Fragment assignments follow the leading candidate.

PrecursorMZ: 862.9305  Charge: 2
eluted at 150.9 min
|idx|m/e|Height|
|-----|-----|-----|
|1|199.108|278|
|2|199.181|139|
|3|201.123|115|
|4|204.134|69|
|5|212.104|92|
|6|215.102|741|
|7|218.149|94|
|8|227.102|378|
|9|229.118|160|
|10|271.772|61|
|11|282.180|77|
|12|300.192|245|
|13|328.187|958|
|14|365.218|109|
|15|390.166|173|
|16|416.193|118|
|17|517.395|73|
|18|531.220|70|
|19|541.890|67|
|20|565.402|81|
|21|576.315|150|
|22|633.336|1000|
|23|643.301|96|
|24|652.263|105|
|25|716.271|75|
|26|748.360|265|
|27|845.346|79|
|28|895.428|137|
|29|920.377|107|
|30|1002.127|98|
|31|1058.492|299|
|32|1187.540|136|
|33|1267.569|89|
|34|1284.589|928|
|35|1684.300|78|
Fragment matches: 199.108: int(PE-CO), 201.123: y2-NH3, 212.104: int(PN), 215.102: b2, 218.149: y2, 227.102: int(PE), 229.118: int(DI), 300.192: a3, 328.187: b3, 365.218: y3, 390.166: int(PEY), 416.193: int(GPNF), 576.315: y5, 633.336: y6, 652.263: int(PEYFD), 748.360: y7, 895.428: y8, 1058.492: y9, 1187.540: y10, 1267.569: y11-NH3, 1284.589: y11
Candidate: VDIIPEYFDGPNFAK
Confidence: 0.99
PTMs: none
Precursor error: +0.4 ppm
Bonds covered: 11 of 14
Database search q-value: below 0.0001
Source protein: Uroporphyrinogen-III synthase (hemD, Q8KCJ3)
Residues: 225-239
Order not shown by the fragments: V1-D2, P11-N12, A14-K15

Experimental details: Sample: Chlorobaculum tepidum TLS. Sample conditions: material: whole cell lysate; time: 40 hours post incubation. The proteins had been digested by trypsin. MS2 fragmentation method: HCD.